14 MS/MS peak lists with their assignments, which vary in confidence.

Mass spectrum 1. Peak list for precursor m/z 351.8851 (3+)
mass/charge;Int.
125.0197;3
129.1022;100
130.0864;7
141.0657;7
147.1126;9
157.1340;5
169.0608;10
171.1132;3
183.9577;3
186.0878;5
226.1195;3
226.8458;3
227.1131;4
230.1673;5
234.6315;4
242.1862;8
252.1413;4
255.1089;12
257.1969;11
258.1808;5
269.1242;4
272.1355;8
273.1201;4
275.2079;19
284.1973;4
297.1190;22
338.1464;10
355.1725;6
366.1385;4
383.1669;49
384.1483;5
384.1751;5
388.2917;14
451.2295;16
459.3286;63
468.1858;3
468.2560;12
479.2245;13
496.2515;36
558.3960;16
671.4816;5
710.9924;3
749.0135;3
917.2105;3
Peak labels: 147.1126 y1 +K, 275.2079 y2 +K, 388.2917 y3 +L, 459.3286 y4 +A, 230.1673 y4 2+, 558.3960 y5 +V, 671.4816 y6 +L, 255.1089 b3 +NT[-18.0106]G, 383.1669 b4 +Q, 496.2515 b5 +L, 129.1022 y1-H2O, 130.0864 y1-NH3, 257.1969 y2-H2O, 258.1808 y2-NH3, 366.1385 b4-NH3, 479.2245 b5-NH3, 227.1131 a3, 355.1725 a4, 468.2560 a5, 141.0657 T[-18.0106]G internal, 171.1132 VA internal, 186.0878 GQ internal, 242.1862 LK internal, 269.1242 T[-18.0106]GQ internal, 284.1973 LVA internal
Putative IDs:
1. NT[-18.0106]GQLVALKK: leaning, 75%

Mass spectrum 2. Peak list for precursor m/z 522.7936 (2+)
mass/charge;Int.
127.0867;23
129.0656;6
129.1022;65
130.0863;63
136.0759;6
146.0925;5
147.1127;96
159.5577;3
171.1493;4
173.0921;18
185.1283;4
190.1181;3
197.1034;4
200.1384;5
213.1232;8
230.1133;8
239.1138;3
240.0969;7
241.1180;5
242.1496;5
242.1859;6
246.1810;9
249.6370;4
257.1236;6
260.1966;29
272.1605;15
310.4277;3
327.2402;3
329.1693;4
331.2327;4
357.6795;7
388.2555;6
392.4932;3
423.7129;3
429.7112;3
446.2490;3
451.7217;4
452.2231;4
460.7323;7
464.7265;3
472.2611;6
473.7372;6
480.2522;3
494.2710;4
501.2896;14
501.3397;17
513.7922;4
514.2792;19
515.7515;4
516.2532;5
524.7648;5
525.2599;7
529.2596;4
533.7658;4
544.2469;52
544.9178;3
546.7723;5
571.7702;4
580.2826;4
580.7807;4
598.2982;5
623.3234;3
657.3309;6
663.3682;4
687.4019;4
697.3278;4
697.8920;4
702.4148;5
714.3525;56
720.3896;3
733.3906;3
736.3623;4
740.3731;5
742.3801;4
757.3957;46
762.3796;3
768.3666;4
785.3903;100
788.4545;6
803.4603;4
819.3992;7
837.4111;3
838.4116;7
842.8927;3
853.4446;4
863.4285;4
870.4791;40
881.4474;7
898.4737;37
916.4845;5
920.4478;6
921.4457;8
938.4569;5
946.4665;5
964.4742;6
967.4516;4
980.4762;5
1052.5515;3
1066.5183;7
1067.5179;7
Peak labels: 147.1127 y1 +K, 260.1966 y2 +L, 331.2327 y3 +A, 388.2555 y4 +G, 501.3397 y5 +L, 687.4019 y7 +AD, 788.4545 y8 +T, 544.2469 b5, 657.3309 b6 +L, 329.1693 b6 2+, 714.3525 b7 +G, 357.6795 b7 2+, 785.3903 b8 +A, 898.4737 b9 +L, 129.1022 y1-H2O, 130.0863 y1-NH3, 242.1859 y2-H2O, 697.3278 b7-NH3, 768.3666 b8-NH3, 881.4474 b9-NH3, 516.2532 a5, 757.3957 a8, 870.4791 a9, 513.7922 prec-H2O 2+, 514.2792 prec-NH3 2+, 129.0656 GA internal, 173.0921 TA internal, 185.1283 AL internal, 242.1496 LGA internal
Putative IDs:
1. [+43.0058]-GRTADLGALK: leaning, 65%

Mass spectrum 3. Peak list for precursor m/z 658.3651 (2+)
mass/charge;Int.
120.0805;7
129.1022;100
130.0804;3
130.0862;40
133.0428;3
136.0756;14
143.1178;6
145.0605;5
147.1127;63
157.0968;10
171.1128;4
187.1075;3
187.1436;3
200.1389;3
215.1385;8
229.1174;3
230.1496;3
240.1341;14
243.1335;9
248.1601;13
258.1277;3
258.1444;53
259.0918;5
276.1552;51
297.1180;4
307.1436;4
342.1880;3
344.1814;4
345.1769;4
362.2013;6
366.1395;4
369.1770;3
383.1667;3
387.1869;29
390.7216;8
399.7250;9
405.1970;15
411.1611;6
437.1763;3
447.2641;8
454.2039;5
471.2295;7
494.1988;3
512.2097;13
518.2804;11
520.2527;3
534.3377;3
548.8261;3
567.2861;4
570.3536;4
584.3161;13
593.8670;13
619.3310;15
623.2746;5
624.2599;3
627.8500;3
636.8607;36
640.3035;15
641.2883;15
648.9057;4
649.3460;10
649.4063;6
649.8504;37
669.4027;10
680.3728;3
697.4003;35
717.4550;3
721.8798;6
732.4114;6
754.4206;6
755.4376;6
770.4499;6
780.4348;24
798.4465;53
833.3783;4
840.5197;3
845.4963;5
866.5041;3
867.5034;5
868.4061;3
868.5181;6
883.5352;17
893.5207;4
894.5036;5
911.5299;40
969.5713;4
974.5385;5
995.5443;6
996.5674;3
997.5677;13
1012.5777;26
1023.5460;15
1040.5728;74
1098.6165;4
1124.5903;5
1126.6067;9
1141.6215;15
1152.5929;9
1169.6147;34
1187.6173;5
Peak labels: 147.1127 y1 +K, 276.1552 y2 +E, 405.1970 y3 +E, 518.2804 y4 +L, 619.3310 y5 +T, 732.4114 y6 +L, 845.4963 y7 +L, 974.5385 y8 +E, 342.1880 b3 +[+43.0058]-AAR, 471.2295 b4 +E, 584.3161 b5 +L, 697.4003 b6 +L, 798.4465 b7 +T, 399.7250 b7 2+, 911.5299 b8 +L, 1040.5728 b9 +E, 1169.6147 b10 +E, 129.1022 y1-H2O, 130.0862 y1-NH3, 258.1444 y2-H2O, 387.1869 y3-H2O, 454.2039 b4-NH3, 567.2861 b5-NH3, 680.3728 b6-NH3, 780.4348 b7-H2O, 390.7216 b7-H2O 2+, 893.5207 b8-H2O, 894.5036 b8-NH3, 447.2641 b8-H2O 2+, 1023.5460 b9-NH3, 1152.5929 b10-NH3, 669.4027 a6, 770.4499 a7, 883.5352 a8, 1012.5777 a9, 1141.6215 a10, 649.8504 prec-NH3 2+, 187.1436 LT-CO internal, 215.1385 LT internal, 243.1335 EL internal, 259.0918 EE internal, 344.1814 TLE internal
Putative IDs:
1. [+43.0058]-AARELLTLEEK: fairly confident, 85%

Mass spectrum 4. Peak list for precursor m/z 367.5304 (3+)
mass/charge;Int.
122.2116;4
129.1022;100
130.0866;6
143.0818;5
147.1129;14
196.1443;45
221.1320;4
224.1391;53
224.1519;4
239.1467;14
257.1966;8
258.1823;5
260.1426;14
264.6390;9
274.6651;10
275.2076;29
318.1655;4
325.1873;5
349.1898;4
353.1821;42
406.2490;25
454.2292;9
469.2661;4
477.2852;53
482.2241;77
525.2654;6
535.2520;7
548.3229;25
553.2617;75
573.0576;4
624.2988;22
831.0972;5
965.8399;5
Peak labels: 147.1129 y1 +K, 275.2076 y2 +K, 406.2490 y3 +M, 477.2852 y4 +A, 239.1467 y4 2+, 548.3229 y5 +A, 274.6651 y5 2+, 482.2241 b4, 553.2617 b5 +A, 624.2988 b6 +A, 129.1022 y1-H2O, 130.0866 y1-NH3, 257.1966 y2-H2O, 258.1823 y2-NH3, 224.1391 b2-H2O, 353.1821 b3-H2O, 535.2520 b5-H2O, 454.2292 a4, 525.2654 a5, 143.0818 AA internal, 260.1426 MK internal
Putative IDs:
1. QLEE[-18.0106]AAAMKK: tentative, 55%
2. QLE[-18.0106]EAAAMKK: doubtful, 30%
The site of the modification is ambiguous.

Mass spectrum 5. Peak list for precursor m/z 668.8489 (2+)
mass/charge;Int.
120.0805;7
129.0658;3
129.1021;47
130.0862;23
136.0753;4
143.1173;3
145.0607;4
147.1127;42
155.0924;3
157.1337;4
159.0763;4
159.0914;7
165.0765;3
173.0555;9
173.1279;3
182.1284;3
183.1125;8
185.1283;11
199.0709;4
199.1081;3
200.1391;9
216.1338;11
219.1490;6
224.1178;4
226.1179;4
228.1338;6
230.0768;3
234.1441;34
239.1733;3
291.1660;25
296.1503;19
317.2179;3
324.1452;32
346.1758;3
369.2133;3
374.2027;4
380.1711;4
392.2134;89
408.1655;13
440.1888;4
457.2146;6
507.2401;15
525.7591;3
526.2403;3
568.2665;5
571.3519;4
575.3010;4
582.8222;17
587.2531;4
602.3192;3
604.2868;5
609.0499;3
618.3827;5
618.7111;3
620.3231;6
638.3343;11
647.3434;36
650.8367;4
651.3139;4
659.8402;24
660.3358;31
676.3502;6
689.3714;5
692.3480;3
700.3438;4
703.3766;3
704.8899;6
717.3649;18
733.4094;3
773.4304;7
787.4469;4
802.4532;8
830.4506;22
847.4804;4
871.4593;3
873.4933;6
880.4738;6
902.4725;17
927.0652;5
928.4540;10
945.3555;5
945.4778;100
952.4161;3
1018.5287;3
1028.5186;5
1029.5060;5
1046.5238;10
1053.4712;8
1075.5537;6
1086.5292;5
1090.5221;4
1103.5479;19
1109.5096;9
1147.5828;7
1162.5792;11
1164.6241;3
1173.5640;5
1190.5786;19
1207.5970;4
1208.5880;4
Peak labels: 147.1127 y1 +K, 234.1441 y2 +S, 291.1660 y3 +G, 392.2134 y4 +T, 507.2401 y5 +D, 620.3231 y6 +I, 733.4094 y7 +I, 880.4738 y8 +F, 582.8222 y11 2+ +GAR, 173.0555 b1 +[+43.0058]-E, 230.0768 b2 +G, 457.2146 b4 +AR, 604.2868 b5 +F, 717.3649 b6 +I, 830.4506 b7 +I, 945.4778 b8 +D, 1046.5238 b9 +T, 1103.5479 b10 +G, 1190.5786 b11 +S, 129.1021 y1-H2O, 130.0862 y1-NH3, 216.1338 y2-H2O, 374.2027 y4-H2O, 602.3192 y6-H2O, 440.1888 b4-NH3, 587.2531 b5-NH3, 700.3438 b6-NH3, 928.4540 b8-NH3, 1028.5186 b9-H2O, 1029.5060 b9-NH3, 1086.5292 b10-NH3, 145.0607 a1, 689.3714 a6, 802.4532 a7, 1018.5287 a9, 1075.5537 a10, 1162.5792 a11, 659.8402 prec-H2O 2+, 660.3358 prec-NH3 2+, 129.0658 GA internal, 159.0763 TG internal, 120.0805 imm(F)
Putative IDs:
1. [+43.0058]-EGARFIIDTGSK: fairly confident, 90%

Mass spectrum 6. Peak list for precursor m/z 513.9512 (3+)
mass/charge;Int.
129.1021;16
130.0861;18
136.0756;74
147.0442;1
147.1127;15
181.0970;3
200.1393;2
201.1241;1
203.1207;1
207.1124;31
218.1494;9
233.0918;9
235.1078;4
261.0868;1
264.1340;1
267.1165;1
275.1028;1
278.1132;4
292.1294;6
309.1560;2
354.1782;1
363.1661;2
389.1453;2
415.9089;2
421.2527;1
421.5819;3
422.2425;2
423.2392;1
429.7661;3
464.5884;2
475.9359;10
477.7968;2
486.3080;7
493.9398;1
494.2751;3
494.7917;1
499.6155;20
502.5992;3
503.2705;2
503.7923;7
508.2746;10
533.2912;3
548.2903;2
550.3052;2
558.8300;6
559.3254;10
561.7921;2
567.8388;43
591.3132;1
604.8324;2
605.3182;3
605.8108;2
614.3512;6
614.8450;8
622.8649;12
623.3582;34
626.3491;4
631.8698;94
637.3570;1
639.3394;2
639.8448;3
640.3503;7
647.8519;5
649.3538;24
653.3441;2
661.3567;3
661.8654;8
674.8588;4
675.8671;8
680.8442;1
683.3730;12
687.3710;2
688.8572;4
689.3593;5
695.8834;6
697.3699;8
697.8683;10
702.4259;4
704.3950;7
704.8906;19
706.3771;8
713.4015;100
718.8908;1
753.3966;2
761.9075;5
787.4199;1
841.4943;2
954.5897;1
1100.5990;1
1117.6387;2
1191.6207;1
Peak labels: 147.1127 y1 +K, 218.1494 y2 +A, 702.4259 y7, 429.7661 y8 2+ +R, 486.3080 y9 2+ +L, 567.8388 y10 2+ +Y, 631.8698 y11 2+ +Q, 421.5819 y11 3+, 713.4015 y12 2+ +Y, 475.9359 y12 3+, 278.1132 b2 +[+43.0058]-AY, 561.7921 b9 2+, 697.3699 b12 2+ +SIA, 129.1021 y1-H2O, 130.0861 y1-NH3, 200.1393 y2-H2O, 201.1241 y2-NH3, 841.4943 y8-NH3, 421.2527 y8-NH3 2+, 954.5897 y9-NH3, 477.7968 y9-NH3 2+, 1117.6387 y10-NH3, 558.8300 y10-H2O 2+, 559.3254 y10-NH3 2+, 622.8649 y11-H2O 2+, 623.3582 y11-NH3 2+, 704.3950 y12-H2O 2+, 704.8906 y12-NH3 2+, 389.1453 b3-NH3, 653.3441 b11-NH3 2+, 688.8572 b12-NH3 2+, 508.2746 prec-NH3 3+, 264.1340 YQ-CO internal, 292.1294 YQ internal, 136.0756 imm(Y), 689.3593 b12-NH3 2+ M+1, 697.8683 b12 2+ M+1
Putative IDs:
1. [+43.0058]-AYQYLRGARSIAK: leaning, 80%

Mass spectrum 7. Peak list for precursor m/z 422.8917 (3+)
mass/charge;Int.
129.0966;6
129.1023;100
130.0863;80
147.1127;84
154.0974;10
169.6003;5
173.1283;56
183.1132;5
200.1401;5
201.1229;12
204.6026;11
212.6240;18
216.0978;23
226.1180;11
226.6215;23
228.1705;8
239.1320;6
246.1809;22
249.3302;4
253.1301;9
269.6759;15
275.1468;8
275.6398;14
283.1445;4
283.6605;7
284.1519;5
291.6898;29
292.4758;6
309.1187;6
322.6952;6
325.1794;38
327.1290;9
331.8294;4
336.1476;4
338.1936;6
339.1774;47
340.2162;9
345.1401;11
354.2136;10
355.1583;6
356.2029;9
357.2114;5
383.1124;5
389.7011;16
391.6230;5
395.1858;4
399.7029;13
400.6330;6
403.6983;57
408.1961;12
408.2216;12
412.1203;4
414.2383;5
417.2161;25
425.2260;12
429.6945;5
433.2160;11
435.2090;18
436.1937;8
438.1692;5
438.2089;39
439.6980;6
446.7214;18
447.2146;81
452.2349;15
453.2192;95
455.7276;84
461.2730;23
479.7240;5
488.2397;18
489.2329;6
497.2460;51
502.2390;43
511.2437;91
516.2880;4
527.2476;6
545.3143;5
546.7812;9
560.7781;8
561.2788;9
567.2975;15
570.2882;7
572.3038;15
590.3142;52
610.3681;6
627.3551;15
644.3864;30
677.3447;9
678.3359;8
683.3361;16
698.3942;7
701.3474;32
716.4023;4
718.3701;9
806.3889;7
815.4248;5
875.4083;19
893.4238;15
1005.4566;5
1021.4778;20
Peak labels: no ion series assigned
Putative IDs: unassigned

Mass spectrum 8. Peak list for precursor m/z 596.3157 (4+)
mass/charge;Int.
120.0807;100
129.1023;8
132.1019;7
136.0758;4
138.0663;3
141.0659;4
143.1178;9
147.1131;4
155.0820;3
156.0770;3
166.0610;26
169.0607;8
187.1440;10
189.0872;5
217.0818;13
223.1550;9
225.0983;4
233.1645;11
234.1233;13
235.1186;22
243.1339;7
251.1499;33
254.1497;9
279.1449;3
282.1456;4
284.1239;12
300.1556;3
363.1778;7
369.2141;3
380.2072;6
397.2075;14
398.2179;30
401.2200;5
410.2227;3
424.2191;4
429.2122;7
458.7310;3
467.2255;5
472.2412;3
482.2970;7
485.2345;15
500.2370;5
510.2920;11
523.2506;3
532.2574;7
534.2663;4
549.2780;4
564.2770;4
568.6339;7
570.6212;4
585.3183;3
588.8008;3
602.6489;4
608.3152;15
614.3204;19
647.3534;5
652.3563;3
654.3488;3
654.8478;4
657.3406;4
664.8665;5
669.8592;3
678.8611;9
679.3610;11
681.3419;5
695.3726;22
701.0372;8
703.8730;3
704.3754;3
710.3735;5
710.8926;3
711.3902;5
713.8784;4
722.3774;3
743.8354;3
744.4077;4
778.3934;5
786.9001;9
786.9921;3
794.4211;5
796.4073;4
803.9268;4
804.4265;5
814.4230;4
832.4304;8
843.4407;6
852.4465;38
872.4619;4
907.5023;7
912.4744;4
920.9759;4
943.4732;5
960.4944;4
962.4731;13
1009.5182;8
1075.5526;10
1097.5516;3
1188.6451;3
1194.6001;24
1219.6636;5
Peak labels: 132.1019 y1 +L, 485.2345 y4 +HSE, 695.3726 y6 +PI, 832.4304 y7 +H, 960.4944 y8 +Q, 1097.5516 y9 +H, 549.2780 y9 2+, 1194.6001 y10 +P, 654.3488 y11 2+ +L, 710.8926 y12 2+ +L, 803.9268 y14 2+ +GE, 852.4465 y15 2+ +P, 568.6339 y15 3+, 920.9759 y16 2+ +H, 614.3204 y16 3+, 701.0372 y18 3+ +FI, 169.0607 b2 +[-18.0106]-EG, 282.1456 b3 +L, 429.2122 b4 +F, 679.3610 b6 +IH, 962.4731 b9 +PGE, 1075.5526 b10 +L, 1188.6451 b11 +L, 243.1339 y2-H2O, 467.2255 y4-H2O, 814.4230 y7-H2O, 588.8008 y10-H2O 2+, 843.4407 y15-H2O 2+, 1009.5182 b18-NH3 2+, 141.0659 a2, 254.1497 a3, 401.2200 a4, 155.0820 PG internal, 189.0872 SE-CO internal, 217.0818 SE internal, 223.1550 IH-CO internal, 225.0983 HS internal, 235.1186 HP internal, 251.1499 IH internal, 284.1239 PGE internal, 300.1556 GEL internal, 363.1778 PHQ internal, 397.2075 PGEL internal, 398.2179 FIH internal, 500.2370 PHQH internal, 510.2920 PGELL internal, 564.2770 PIHSE internal, 710.3735 PHQHPI internal, 120.0807 imm(F), 654.8478 y11 2+ M+1, 711.3902 y12 2+ M+1, 804.4265 y14 2+ M+1
Putative IDs:
1. [-18.0106]-EGLFIHPGELLPHQHPIHSEL: leaning, 65%

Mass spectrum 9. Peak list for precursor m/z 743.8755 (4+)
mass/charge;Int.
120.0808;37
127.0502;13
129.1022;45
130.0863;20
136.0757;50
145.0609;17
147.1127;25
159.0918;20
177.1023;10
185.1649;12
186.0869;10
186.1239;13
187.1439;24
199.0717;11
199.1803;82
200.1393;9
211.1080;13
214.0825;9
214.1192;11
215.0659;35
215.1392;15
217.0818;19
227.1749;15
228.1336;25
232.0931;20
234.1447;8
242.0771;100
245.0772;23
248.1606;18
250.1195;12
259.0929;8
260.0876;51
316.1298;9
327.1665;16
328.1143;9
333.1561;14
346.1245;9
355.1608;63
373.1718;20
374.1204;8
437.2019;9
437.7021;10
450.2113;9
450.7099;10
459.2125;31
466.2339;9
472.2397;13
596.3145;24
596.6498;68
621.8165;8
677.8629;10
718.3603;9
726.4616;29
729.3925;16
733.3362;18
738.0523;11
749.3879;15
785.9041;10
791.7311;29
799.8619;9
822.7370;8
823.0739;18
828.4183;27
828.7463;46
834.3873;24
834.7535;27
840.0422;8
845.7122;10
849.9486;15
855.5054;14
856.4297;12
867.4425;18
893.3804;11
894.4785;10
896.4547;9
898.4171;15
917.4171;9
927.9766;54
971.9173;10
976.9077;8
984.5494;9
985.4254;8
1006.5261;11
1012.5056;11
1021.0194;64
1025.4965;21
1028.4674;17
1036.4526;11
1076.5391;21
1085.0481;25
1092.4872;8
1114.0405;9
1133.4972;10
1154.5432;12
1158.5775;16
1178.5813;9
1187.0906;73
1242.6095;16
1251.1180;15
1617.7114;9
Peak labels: 147.1127 y1 +K, 726.4616 y6, 855.5054 y7 +E, 984.5494 y8 +E, 677.8629 y11 2+ +PLC[+57.0215], 927.9766 y16 2+, 1021.0194 y17 2+ +W, 1085.0481 y18 2+ +Q, 1158.5775 y19 2+ +F, 1187.0906 y20 2+ +G, 791.7311 y20 3+, 1251.1180 y21 2+ +Q, 867.4425 y22 3+ +V, 260.0876 b2 +[+57.0215]-DS, 373.1718 b3 +I, 472.2397 b4 +V, 129.1022 y1-H2O, 130.0863 y1-NH3, 1012.5056 y17-NH3 2+, 1076.5391 y18-NH3 2+, 1178.5813 y20-NH3 2+, 1242.6095 y21-NH3 2+, 242.0771 b2-H2O, 355.1608 b3-H2O, 145.0609 a1, 232.0931 a2, 333.1561 QGF internal, 120.0808 imm(F), 159.0918 imm(W)
Putative IDs:
1. [+57.0215]-DSIVQGFQWGTREGPLC[+57.0215]EEPIRNVK: tentative, 50%
2. D[+57.0215]SIVQGFQWGTREGPLC[+57.0215]EEPIRNVK: doubtful, 15%
The site of the modification is ambiguous.

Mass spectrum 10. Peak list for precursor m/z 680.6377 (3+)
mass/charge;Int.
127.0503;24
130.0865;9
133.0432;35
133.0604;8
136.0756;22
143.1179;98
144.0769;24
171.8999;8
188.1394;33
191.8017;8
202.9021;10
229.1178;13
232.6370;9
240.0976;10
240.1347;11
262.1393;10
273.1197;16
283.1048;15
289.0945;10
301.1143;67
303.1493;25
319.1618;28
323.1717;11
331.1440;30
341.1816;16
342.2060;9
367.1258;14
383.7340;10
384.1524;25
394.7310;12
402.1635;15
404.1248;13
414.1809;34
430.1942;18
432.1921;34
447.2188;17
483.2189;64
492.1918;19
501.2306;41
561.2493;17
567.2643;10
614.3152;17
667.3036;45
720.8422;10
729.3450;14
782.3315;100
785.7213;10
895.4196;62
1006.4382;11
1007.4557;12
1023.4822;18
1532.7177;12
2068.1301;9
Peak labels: 262.1393 y2 +DK, 319.1618 y3 +G, 447.2188 y4 +Q, 667.3036 y6 +GY, 782.3315 y7 +D, 895.4196 y8 +I, 1023.4822 y9 +Q, 301.1143 b2 +[+57.0215]-NE, 402.1635 b3 +T, 501.2306 b4 +V, 614.3152 b5 +I, 729.3450 b6 +D, 130.0865 y1-NH3, 430.1942 y4-NH3, 1006.4382 y9-NH3, 567.2643 y10-H2O 2+, 283.1048 b2-H2O, 384.1524 b3-H2O, 483.2189 b4-H2O, 144.0769 a1, 273.1197 a2, 229.1178 ID internal, 289.0945 C[+57.0215]Q internal, 404.1248 DC[+57.0215]Q internal, 133.0432 imm(C(cam)), 136.0756 imm(Y)
Putative IDs:
1. [+57.0215]-NETVIDC[+57.0215]QQIDGYQGDK: leaning, 75%

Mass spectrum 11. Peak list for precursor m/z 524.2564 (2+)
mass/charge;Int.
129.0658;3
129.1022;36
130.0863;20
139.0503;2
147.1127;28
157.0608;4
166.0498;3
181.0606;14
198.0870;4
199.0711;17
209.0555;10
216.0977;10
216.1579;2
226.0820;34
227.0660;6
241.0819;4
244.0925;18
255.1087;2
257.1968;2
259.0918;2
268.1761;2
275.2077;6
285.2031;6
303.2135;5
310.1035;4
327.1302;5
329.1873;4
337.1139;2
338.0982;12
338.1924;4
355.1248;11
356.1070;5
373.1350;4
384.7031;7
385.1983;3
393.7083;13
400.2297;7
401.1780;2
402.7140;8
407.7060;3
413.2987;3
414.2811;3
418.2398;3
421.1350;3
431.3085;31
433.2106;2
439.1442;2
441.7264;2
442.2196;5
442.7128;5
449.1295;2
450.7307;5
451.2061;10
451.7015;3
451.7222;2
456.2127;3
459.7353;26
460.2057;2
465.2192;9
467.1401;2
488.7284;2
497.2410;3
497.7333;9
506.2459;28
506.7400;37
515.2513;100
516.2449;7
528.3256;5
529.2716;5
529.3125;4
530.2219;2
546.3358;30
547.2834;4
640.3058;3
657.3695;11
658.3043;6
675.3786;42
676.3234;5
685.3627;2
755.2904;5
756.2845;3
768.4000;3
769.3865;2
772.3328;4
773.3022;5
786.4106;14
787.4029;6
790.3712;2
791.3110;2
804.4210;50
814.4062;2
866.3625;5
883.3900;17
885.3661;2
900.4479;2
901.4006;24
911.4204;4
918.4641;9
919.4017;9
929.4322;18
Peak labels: no ion series assigned
Putative IDs: not identified

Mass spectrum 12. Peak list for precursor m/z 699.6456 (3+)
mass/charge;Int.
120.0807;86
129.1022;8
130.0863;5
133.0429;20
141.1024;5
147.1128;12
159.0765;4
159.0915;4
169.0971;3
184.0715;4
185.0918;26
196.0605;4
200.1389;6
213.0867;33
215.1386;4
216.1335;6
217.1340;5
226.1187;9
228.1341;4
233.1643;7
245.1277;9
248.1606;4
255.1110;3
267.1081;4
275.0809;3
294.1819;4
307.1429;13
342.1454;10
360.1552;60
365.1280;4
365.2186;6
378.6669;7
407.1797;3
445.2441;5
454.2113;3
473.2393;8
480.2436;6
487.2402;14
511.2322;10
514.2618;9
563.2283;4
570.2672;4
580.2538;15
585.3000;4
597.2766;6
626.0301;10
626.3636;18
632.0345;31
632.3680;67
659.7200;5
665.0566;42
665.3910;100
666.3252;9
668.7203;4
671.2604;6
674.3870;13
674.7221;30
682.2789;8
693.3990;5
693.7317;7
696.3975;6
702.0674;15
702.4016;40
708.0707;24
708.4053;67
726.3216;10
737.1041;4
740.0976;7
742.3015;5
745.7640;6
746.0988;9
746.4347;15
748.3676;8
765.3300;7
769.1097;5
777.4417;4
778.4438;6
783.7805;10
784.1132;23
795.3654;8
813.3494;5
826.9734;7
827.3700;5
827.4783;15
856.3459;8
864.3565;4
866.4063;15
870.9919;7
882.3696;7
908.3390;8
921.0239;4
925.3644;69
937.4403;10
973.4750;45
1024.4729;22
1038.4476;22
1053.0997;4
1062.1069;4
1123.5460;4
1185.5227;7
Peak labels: 147.1128 y1 +K, 294.1819 y2 +F, 365.2186 y3 +A, 480.2436 y4 +D, 666.3252 y5 +W, 795.3654 y6 +E, 866.4063 y7 +A, 937.4403 y8 +A, 1024.4729 y9 +S, 1123.5460 y10 +V, 228.1341 b2 +QV, 570.2672 b6, 813.3494 b9 +EGG, 129.1022 y1-H2O, 130.0863 y1-NH3, 682.2789 b7-NH3, 200.1389 a2, 120.0807 imm(F), 133.0429 imm(C(cam)), 159.0915 imm(W)
Putative IDs:
1. QVNGGNEGGC[+57.0215]VSAAEWDAFK via the M+1 peak: confident, 99%

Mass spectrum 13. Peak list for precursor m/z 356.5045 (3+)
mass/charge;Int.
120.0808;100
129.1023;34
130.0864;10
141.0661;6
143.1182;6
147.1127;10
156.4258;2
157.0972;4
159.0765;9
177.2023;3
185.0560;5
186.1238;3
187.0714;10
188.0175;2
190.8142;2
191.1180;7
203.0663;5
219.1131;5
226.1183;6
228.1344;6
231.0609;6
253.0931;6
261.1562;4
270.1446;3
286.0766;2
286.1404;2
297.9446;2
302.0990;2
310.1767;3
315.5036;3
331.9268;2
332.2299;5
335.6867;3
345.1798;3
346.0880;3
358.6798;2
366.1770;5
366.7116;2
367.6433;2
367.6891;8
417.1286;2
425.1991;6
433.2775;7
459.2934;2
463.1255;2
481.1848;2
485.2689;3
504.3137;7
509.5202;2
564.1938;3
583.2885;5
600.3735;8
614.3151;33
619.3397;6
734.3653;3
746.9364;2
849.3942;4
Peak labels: 147.1127 y1 +K, 332.2299 y2 +K[+57.0215], 433.2775 y3 +T, 504.3137 y4 +A, 619.3397 y5 +D, 310.1767 y5 2+, 734.3653 y6 +D, 367.6891 y6 2+, 849.3942 y7 +D, 425.1991 y7 2+, 219.1131 b2 +FA, 564.1938 b5 +DDD, 129.1023 y1-H2O, 130.0864 y1-NH3, 358.6798 y6-H2O 2+, 191.1180 a2, 159.0765 AD-CO internal, 187.0714 AD internal, 203.0663 DD-CO internal, 231.0609 DD internal, 302.0990 ADD internal, 346.0880 DDD internal, 417.1286 ADDD internal, 120.0808 imm(F)
Putative IDs:
1. FADDDATK[+57.0215]K: fairly confident, 90%

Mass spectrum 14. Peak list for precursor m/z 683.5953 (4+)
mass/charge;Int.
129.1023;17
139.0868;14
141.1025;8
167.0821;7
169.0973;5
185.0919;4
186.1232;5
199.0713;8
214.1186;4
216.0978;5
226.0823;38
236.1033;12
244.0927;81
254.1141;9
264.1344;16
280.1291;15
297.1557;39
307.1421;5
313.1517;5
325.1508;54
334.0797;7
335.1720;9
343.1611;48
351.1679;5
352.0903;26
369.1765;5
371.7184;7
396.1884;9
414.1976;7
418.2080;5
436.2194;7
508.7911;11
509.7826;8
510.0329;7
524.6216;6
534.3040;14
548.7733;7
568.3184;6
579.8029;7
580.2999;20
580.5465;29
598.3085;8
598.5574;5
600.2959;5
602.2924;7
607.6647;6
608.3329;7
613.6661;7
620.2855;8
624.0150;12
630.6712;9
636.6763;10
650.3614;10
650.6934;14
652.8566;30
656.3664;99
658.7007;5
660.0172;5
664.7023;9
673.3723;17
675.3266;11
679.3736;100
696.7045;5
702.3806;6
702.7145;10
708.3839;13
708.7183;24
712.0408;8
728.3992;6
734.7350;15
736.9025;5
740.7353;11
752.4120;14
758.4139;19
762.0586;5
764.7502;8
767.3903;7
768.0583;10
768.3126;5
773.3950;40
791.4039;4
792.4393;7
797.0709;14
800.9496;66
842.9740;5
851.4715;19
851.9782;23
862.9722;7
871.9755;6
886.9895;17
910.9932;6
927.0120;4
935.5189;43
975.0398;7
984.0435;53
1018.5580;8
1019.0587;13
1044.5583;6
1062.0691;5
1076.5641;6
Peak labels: 371.7184 y6 2+, 652.8566 y12 2+, 800.9496 y15 2+ +PAK, 534.3040 y15 3+, 851.4715 y16 2+ +T, 886.9895 y17 2+ +A, 935.5189 y18 2+ +P, 624.0150 y18 3+, 984.0435 y19 2+ +P, 656.3664 y19 3+, 773.3950 y22 3+ +PSS[+79.9663], 797.0709 y23 3+ +A, 244.0927 b2 +EN, 343.1611 b3 +V, 414.1976 b4 +A, 129.1023 y1-H2O, 568.3184 y5-H2O, 708.3839 y13-NH3 2+, 792.4393 y15-NH3 2+, 927.0120 y18-NH3 2+, 975.0398 y19-H2O 2+, 1018.5580 y20-H3PO4 2+, 1062.0691 y21-H3PO4 2+, 226.0823 b2-H2O, 325.1508 b3-H2O, 396.1884 b4-H2O, 216.0978 a2, 141.1025 AP-CO internal, 167.0821 PS-H2O internal, 169.0973 AP internal, 185.0919 PS internal, 186.1232 NV-CO internal, 214.1186 NV internal, 334.0797 PSS[+79.9663]-H2O internal, 352.0903 PSS[+79.9663] internal, 851.9782 y16 2+ M+1, 1019.0587 y20-H3PO4 2+ M+1
Putative IDs:
1. ENVAPSS[+79.9663]PPATPAKPAPAPERRPADK: fairly confident, 90%
2. ENVAPS[+79.9663]SPPATPAKPAPAPERRPADK: doubtful, 5%
The site of the modification is ambiguous.

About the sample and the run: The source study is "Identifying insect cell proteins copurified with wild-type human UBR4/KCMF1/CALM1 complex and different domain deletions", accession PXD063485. The sample analysed here came from Trichoplusia ni. Protease for the digest: trypsin. Spectra from Orbitrap Exploris 480, fragmentation method HCD.